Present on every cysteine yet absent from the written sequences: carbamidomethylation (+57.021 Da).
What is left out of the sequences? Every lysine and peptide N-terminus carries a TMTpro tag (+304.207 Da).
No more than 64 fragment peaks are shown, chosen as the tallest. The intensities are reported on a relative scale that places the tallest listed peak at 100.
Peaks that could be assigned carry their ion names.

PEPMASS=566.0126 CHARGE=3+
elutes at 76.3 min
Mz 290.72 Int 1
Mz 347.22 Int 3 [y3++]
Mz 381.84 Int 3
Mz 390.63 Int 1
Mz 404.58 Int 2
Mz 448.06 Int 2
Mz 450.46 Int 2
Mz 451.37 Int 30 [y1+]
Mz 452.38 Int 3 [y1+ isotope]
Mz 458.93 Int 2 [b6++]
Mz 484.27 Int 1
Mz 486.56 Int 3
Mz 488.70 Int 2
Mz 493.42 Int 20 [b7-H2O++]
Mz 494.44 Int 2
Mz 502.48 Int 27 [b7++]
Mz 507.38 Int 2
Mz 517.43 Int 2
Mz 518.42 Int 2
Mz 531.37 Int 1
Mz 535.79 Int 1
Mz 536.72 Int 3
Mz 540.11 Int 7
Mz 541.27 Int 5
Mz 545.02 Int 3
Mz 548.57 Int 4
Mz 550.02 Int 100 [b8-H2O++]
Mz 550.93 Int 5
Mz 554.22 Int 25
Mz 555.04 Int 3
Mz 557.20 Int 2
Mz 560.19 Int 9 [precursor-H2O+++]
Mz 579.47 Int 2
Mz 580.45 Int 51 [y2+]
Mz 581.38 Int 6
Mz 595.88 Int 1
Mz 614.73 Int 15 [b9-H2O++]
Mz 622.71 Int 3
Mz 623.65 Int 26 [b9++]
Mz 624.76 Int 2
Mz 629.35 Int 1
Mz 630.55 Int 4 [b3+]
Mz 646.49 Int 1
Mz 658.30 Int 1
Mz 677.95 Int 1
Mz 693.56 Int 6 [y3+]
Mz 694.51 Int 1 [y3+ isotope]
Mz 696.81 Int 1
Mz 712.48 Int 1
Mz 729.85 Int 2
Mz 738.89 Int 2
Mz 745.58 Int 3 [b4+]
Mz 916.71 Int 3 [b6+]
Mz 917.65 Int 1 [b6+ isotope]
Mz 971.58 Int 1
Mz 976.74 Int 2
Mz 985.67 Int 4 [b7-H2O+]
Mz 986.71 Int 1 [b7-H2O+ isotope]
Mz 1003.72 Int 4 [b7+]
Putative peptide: VILDGNSLEK
Estimated probability: 0.99
PTMs: only the fixed ones | Formula: C63[13C]14H132N14[15N]4O23 | Theoretical neutral mass: 1695.0064 Da | Precursor error: +5.6 ppm | Matched intensity: 74% | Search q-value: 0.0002 | Organism: Homo sapiens | Residues the ladder does not order: V1-L3, G5-N6

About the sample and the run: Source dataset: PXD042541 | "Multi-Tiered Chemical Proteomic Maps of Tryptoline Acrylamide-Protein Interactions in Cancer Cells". The sample was prepared from Homo sapiens. Cleaved with trypsin. Fragmentation method: CID. Fragment tolerance: 0.5 m/z.